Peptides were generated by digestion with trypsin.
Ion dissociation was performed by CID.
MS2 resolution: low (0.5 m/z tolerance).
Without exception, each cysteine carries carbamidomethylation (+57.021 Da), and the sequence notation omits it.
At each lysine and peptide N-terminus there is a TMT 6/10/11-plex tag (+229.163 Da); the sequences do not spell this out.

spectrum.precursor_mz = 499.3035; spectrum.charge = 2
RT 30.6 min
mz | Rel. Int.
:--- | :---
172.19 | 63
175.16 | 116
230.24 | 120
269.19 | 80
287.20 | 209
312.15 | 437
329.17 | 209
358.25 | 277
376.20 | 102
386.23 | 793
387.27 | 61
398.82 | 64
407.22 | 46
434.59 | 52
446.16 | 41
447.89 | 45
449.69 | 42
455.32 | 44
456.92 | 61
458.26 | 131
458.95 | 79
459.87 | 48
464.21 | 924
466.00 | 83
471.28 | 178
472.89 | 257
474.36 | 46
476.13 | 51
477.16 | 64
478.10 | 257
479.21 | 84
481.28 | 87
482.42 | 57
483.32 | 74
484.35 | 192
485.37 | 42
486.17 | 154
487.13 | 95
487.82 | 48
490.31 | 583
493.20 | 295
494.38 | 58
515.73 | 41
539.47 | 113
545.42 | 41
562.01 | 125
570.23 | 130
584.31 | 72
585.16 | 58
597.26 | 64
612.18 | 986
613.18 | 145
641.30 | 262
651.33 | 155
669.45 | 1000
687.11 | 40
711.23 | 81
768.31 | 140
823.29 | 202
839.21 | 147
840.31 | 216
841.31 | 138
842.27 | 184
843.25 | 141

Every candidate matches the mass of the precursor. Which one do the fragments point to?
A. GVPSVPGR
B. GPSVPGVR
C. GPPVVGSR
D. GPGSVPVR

It is A, GVPSVPGR. Totals of matched b and y ions: 11 for A, 6 for B, 5 for C and 4 for D.

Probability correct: 0.98
Ions assigned: 175.16: y1, 287.20: b1, 312.15: y3-NH3, 329.17: y3, 358.25: a2, 386.23: b2, 387.27: b2 13C, 455.32: a3, 483.32: b3, 490.31: parent-H2O++, 570.23: b4, 612.18: y6, 613.18: y6 13C, 651.33: b5-H2O, 669.45: b5